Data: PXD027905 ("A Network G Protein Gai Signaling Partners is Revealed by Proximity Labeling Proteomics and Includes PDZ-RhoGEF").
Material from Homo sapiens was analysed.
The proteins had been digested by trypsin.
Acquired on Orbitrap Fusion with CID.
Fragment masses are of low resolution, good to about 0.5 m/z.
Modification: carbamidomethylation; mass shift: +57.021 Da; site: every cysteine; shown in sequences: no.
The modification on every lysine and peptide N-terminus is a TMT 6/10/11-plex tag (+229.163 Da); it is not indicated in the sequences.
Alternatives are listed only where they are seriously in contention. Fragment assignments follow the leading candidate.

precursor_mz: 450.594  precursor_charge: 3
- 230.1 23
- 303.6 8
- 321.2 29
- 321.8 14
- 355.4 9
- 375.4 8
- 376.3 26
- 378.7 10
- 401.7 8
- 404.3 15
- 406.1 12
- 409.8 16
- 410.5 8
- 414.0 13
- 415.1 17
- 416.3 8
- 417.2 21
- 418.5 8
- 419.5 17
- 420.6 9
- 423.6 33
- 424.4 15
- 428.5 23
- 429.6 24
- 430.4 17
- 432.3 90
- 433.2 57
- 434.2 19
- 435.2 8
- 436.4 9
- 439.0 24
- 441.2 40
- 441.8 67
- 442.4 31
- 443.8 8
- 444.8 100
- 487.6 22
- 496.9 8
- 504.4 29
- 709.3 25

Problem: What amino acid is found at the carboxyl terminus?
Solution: It is lysine (K).

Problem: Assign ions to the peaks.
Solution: [(444.8, "precursor-H2O^3+"), (423.6, "b5^2+"), (504.4, "y2"), (376.3, "y1"), (709.3, "b4"), (428.5, "y5^2+"), (378.7, "y4^2+"), (355.4, "b4^2+")]

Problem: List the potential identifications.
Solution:
- HQVDHQK (prob. 99%)

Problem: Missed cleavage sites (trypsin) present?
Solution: Zero.